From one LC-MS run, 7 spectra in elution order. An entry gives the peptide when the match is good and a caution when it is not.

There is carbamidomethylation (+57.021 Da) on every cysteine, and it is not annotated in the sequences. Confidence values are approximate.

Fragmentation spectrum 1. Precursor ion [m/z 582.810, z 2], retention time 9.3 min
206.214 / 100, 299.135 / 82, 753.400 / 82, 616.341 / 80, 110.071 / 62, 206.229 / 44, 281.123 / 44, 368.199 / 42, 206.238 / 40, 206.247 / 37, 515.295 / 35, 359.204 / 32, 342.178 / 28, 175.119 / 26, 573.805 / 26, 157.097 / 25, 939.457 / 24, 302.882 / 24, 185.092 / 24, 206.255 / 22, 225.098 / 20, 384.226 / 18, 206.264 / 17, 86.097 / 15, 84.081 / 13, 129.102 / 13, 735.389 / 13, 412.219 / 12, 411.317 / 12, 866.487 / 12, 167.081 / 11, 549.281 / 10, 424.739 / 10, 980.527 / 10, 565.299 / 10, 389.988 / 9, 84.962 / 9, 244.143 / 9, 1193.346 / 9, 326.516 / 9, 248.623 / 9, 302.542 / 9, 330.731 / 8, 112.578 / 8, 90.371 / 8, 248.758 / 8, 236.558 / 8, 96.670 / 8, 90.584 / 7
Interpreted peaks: y1 +R (175.119); y3 +PS (359.204); y5 +GV (515.295); y6 +T (616.341); y7 +H (753.400); y8 +L (866.487); y9 +N (980.527); b2 +[+26.0157]-AS (185.092); b3 +N (299.135); b4 +L (412.219); b5 +H (549.281); y2-H2O (244.143); y3-NH3 (342.178); y7-H2O (735.389); y7-H2O++ (368.199); y8-H2O++ (424.739); b2-H2O (167.081); b3-H2O (281.123); a2 (157.097); a4 (384.226); parent-H2O++ (573.805); immonium L/I (86.097); immonium H (110.071)
Peptide: [+26.0157]-ASNLHTGVPSR
Reliability: 90%

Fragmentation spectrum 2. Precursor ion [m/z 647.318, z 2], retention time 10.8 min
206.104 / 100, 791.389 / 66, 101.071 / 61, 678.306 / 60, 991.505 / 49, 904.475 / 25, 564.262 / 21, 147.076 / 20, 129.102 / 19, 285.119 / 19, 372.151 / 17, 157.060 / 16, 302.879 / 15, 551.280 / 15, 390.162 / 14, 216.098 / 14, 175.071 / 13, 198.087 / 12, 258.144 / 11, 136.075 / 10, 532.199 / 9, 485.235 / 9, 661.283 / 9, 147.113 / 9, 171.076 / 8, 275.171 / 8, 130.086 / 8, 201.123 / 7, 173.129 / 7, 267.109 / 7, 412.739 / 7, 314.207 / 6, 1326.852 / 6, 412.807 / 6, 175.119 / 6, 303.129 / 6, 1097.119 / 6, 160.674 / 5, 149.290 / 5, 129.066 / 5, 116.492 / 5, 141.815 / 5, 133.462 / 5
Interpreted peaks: y1 +K (147.113); y2 +Q (275.171); y5 +SSN[+0.9840] (564.262); y6 +N (678.306); y7 +L (791.389); y8 +L (904.475); y9 +S (991.505); b2 +SS (175.071); b3 +Q (303.129); b4 +S (390.162); y1-H2O (129.102); y1-NH3 (130.086); y2-NH3 (258.144); y6-NH3 (661.283); y10-H2O++ (551.280); b2-H2O (157.060); b3-H2O (285.119); b4-H2O (372.151); b5-H2O (485.235); a2 (147.076); int SL-CO (173.129); int SQ-H2O (198.087); int SL (201.123); int SQ (216.098); int SLL (314.207); immonium Q (101.071)
Peptide: SSQSLLNSSN[+0.9840]QK
Reliability: 85%
Not ruled out: SSQSLLNSSNQ[+0.9840]K (prob. 5%)

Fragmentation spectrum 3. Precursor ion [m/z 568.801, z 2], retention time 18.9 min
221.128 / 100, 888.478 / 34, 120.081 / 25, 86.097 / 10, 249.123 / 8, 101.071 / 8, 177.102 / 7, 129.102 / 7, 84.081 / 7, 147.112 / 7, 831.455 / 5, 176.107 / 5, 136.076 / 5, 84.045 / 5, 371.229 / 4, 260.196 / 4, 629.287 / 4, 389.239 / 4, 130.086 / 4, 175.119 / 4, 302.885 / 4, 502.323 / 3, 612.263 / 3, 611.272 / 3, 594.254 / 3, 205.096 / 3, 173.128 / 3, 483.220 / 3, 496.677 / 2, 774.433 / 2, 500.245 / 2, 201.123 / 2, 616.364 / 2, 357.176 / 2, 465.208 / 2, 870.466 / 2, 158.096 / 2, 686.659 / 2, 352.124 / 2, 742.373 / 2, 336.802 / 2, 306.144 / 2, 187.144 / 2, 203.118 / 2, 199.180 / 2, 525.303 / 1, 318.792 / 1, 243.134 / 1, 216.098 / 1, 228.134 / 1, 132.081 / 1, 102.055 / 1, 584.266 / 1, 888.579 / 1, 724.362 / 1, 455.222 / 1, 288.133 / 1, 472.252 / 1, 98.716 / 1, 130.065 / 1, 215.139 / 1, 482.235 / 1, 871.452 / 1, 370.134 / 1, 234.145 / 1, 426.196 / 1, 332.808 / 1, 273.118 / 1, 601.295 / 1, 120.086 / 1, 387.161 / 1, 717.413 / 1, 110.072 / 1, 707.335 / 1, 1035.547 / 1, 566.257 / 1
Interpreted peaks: y1 +K (147.112); y2 +I (260.196); y3 +E (389.239); y4 +L (502.323); y5 +N (616.364); y6 +T (717.413); y7 +G (774.433); y8 +G (831.455); y9 +G (888.478); y10 +F (1035.547); b2 +TF (249.123); b3 +G (306.144); y1-H2O (129.102); y1-NH3 (130.086); y3-H2O (371.229); y9-H2O (870.466); y9-NH3 (871.452); b3-H2O (288.133); a2 (221.128); int FG-CO (177.102); int FG (205.096); int LE-CO (215.139); int TN (216.098); int NL (228.134); int LE (243.134); int GTN (273.118); int NLE (357.176); immonium E-H2O (84.045); immonium K-NH3 (84.081); immonium L/I (86.097); immonium E (102.055); immonium F (120.081)
Peptide: TFGGGTNLEIK
Reliability: 75%
Not ruled out: other (prob. 25%)

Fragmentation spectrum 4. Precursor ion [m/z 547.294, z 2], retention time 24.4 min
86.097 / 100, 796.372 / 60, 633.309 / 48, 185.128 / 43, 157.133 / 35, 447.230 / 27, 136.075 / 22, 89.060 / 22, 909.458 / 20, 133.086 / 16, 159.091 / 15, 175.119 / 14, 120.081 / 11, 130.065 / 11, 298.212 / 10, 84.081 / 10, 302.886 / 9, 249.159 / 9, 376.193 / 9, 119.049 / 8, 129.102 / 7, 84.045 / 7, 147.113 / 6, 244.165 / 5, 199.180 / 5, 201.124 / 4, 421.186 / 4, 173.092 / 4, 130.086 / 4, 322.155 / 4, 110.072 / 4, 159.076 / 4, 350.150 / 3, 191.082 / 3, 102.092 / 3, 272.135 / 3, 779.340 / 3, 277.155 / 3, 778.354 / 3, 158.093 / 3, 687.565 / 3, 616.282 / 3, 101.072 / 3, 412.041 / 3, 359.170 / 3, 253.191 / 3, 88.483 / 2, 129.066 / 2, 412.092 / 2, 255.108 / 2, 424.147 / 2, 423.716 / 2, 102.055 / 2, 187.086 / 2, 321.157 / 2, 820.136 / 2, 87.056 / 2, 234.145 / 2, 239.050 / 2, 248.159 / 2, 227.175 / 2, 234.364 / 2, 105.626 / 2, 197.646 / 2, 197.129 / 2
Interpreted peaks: y1 +R (175.119); y3 +SN (376.193); y4 +A (447.230); y5 +W (633.309); y6 +Y (796.372); y7 +I (909.458); b2 +AL (185.128); b3 +I (298.212); y1-NH3 (158.093); y2-NH3 (272.135); y3-NH3 (359.170); y5-NH3 (616.282); y6-NH3 (779.340); a2 (157.133); int AS (159.076); int LI-CO (199.180); int LI (227.175); int IY-CO (249.159); int IY (277.155); int YW-CO (322.155); int YW (350.150); int YWA (421.186); immonium L/I (86.097); immonium N (87.056); immonium Y (136.075); immonium W (159.091)
Peptide: ALIYWASNR
Reliability: 75%
Not ruled out: other (prob. 25%)

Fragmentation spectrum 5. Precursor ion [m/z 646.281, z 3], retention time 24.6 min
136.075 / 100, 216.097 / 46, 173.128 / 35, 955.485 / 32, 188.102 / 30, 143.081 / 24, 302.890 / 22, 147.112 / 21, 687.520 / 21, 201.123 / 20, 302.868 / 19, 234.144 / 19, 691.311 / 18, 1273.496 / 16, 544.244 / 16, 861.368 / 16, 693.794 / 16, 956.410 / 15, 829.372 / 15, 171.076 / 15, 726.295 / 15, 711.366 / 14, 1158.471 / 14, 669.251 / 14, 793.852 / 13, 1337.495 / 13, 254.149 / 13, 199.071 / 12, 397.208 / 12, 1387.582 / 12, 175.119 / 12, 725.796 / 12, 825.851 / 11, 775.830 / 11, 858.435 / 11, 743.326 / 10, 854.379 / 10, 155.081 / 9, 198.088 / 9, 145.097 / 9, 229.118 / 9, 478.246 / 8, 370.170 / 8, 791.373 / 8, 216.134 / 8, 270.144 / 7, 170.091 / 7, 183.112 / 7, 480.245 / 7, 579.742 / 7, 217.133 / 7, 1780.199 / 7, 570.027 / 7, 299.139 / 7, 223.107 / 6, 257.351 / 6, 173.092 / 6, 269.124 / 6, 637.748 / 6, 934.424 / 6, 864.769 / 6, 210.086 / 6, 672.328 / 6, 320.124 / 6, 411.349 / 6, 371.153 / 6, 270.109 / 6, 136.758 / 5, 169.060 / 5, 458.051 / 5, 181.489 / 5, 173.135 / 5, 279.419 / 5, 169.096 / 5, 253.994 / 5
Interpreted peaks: y1 +K (147.112); y2 +S (234.144); y3 +Y (397.208); y4 +M[+15.9949] (544.244); y5 +F (691.311); y6 +Y (854.379); y11 (1337.495); y11++ (669.251); y12++ +L (725.796); y14++ +TV (825.851); y15++ +A (861.368); b2 +NT (216.097); y2-H2O (216.134); y4-CH4SO (480.245); y8-CH4SO (934.424); y11-CH4SO (1273.496); y12-CH4SO++ (693.794); y14-CH4SO++ (793.852); y15-CH4SO++ (829.372); b2-H2O (198.088); b2-NH3 (199.071); b3-H2O (269.124); b3-NH3 (270.109); b4-H2O (370.170); b4-NH3 (371.153); a2 (188.102); int TA-CO (145.097); int TA-H2O (155.081); int TA (173.092); int TV-CO (173.128); int TV-H2O (183.112); int TV (201.123); immonium Y (136.075); y12++ isotope (726.295)
Peptide: NTATVLDSDGSYFM[+15.9949]YSK and a sodium ion in place of a proton (+21.982 Da), position not fixed by the fragments
Reliability: 90%

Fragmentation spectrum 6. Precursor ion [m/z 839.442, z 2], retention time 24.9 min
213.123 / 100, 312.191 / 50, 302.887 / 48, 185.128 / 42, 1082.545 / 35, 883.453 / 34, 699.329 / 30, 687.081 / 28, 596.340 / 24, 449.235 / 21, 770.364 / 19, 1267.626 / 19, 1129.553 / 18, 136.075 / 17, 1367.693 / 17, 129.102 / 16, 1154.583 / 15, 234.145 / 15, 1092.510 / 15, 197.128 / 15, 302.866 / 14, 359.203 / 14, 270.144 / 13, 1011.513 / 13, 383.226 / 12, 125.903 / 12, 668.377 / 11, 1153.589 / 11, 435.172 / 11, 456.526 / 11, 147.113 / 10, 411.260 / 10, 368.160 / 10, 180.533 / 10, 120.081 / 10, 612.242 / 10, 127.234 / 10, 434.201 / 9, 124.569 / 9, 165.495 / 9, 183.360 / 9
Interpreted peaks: y1 +K (147.113); y2 +S (234.145); y4 +SQ (449.235); y6 +SY (699.329); y7 +A (770.364); y8 +L (883.453); y9 +Q (1011.513); y10 +A (1082.545); y11 +A (1153.589); y12 +N (1267.626); b2 +[+42.0106]-AV (213.123); b3 +V (312.191); b4 +V (411.260); b6 +NA (596.340); y1-H2O (129.102); a2 (185.128); immonium Y (136.075); y11 isotope (1154.583)
Peptide: [+42.0106]-AVVVNAAQLASYSQSK
Reliability: 85%
Not ruled out: other (prob. 15%)

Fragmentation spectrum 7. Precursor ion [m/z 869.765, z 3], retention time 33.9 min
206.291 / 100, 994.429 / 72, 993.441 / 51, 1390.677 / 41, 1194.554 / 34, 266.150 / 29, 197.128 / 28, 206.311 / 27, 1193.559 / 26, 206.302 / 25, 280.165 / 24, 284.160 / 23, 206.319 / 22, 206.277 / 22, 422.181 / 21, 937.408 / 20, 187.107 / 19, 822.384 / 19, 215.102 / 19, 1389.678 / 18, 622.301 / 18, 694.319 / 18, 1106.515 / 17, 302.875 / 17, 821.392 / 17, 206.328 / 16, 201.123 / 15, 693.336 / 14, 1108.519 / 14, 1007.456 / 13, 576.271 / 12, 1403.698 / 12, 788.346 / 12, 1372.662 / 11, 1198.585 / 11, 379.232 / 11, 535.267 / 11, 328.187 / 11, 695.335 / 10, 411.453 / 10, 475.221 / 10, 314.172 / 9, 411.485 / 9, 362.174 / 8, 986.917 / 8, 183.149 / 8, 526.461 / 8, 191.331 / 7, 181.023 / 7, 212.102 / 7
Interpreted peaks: y3 +SCR (422.181); y4 +I (535.267); y5 +S (622.301); y6 +A (693.336); y7 +Q (821.392); y9 +GD (993.441); y10 +L (1106.515); y11 +S (1193.559); y13 +PV (1389.678); y13++ (695.335); y13-NH3 (1372.662); int PVS-H2O (266.150); int PVS (284.160); y11 isotope (1194.554)
Peptide: DFLMAQ[+0.9840]TPLSLPVSLGDQASISCR
Reliability: 75%
Not ruled out: DFLMAQTPLSLPVSLGDQASISCR at M+1 (prob. 10%)

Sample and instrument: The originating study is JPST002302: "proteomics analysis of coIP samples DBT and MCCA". Derived from Mus musculus. Sample details: treatment: IgG control pull-down. Enzyme: trypsin. The instrument was Q Exactive, and the fragmentation method was HCD.